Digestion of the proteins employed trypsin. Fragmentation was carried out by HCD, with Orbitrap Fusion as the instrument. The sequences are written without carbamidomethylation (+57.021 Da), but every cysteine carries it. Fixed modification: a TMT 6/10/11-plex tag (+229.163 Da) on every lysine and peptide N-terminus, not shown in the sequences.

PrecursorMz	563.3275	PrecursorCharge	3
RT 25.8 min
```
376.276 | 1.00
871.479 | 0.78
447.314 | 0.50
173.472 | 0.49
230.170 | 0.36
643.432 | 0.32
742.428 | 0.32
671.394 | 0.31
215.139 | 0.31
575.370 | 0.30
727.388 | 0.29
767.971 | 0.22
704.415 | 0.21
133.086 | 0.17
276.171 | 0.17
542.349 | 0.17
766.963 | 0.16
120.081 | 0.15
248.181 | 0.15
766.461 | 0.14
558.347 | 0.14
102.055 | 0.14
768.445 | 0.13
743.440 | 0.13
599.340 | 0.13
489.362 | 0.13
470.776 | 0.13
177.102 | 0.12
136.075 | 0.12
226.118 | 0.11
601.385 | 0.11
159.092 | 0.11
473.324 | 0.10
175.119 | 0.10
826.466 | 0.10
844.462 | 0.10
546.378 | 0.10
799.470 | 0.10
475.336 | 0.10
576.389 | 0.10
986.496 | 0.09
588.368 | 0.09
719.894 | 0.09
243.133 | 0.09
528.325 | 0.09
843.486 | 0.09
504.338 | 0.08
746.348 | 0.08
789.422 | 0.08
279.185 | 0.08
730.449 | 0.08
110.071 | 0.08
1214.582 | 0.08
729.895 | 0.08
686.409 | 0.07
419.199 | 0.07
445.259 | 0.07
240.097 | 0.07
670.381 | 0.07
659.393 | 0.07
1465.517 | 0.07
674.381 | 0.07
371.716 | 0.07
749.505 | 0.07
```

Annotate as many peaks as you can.
376.276 y1 +K; 447.314 y2 +A; 575.370 y3 +Q; 704.415 y4 +E; 542.349 b4; 671.394 b5 +E; 742.428 b6 +A; 871.479 b7 +E; 558.347 y3-NH3; 686.409 y4-H2O; 102.055 immonium E; 230.170 cleaved tag

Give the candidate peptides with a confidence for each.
{"AAGLEAELEQAK": 0.99}

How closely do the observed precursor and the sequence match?
With a calculated m/z of 563.3259, the error comes to +2.9 ppm.